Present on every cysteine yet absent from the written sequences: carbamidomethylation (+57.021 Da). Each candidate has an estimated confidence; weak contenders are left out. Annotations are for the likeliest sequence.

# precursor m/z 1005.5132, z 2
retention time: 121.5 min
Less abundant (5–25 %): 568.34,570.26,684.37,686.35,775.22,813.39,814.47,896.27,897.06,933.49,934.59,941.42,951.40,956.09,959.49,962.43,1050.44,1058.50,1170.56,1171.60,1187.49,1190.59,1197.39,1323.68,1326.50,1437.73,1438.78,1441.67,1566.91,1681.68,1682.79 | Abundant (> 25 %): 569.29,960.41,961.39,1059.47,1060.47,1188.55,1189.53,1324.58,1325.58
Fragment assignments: 569.29 y(5); 684.37 y(6) +D; 813.39 y(7) +E; 960.41 y(8) +F; 1059.47 y(9) +V; 1188.55 y(10) +E; 1324.58 y(11) +K[Label:13C(6)15N(2)]; 1437.73 y(12) +L; 1566.91 y(13) +E; 1681.68 y(14) +D; 956.09 y(16)++ +TQ; 686.35 b(6); 951.40 b(8) +K[Label:13C(6)15N(2)]E; 1050.44 b(9) +V; 1197.39 b(10) +F; 1441.67 b(12) +ED; 1170.56 y(10)-H2O; 896.27 y(15)-H2O++; 933.49 b(8)-H2O; 570.26 y(5) isotope; 814.47 y(7) isotope; 934.59 b(8)-H2O isotope; 961.39 y(8) isotope; 1060.47 y(9) isotope; 1171.60 y(10)-H2O isotope; 1189.53 y(10) isotope; 1325.58 y(11) isotope; 1438.78 y(12) isotope; 1682.79 y(14) isotope
Putative IDs:
1) VTQDELK[Label:13C(6)15N(2)]EVFEDAAEIR[Label:13C(6)15N(4)] (99%)
PTMs: a heavy SILAC label on K7 and a heavy SILAC label on R17 | Formula: C74[13C]12H138N16[15N]6O32 | Precursor error: +2.3 ppm | Bonds covered: 11 of 16 | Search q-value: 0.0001 | Source protein: Nucleolin (NCL, P19338) | Species: Homo sapiens | Precursor neutral mass: 2009.012 Da

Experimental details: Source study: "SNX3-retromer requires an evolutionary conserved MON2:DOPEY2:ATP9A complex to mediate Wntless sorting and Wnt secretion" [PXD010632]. The sample comes from Homo sapiens. Digestion protease: trypsin. Spectra were recorded on LTQ Orbitrap Velos using CID fragmentation. Fragment masses are of low resolution, good to about 0.5 m/z.